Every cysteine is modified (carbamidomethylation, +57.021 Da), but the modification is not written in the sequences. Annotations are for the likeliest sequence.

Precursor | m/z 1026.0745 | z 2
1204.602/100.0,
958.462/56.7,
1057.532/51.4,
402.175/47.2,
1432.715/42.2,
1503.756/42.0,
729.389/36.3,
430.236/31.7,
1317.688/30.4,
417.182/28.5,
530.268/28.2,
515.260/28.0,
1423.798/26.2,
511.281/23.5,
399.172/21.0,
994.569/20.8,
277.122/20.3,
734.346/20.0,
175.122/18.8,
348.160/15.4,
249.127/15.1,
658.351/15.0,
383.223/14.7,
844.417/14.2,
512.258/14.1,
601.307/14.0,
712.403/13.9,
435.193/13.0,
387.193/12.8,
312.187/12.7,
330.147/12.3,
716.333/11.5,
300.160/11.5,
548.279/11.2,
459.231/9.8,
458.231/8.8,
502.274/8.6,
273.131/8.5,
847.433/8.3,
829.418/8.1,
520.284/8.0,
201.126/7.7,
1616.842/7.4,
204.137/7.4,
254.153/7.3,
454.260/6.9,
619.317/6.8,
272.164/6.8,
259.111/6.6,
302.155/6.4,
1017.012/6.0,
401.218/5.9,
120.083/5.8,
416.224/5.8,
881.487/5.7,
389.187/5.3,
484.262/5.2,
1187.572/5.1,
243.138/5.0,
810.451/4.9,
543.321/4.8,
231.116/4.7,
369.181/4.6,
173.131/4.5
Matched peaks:
y2 +GK	204.137
y4 +PE	430.236
y5 +L	543.321
y14	1423.798
y14^2	712.403
b2 +(+27.99)-MI	273.131
b3 +E	402.175
b4 +L	515.260
Possible peptides:
  (+27.99)-MIELLPGKDGLEIALPEGK, 0.35

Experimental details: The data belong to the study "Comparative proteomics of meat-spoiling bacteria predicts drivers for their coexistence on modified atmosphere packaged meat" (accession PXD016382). The sample: material: bacterial cells; medium: meat simulation medium; time: exponential growth phase. Protease: trypsin. Tandem mass spectra were obtained on Q Exactive HF-X by means of HCD fragmentation.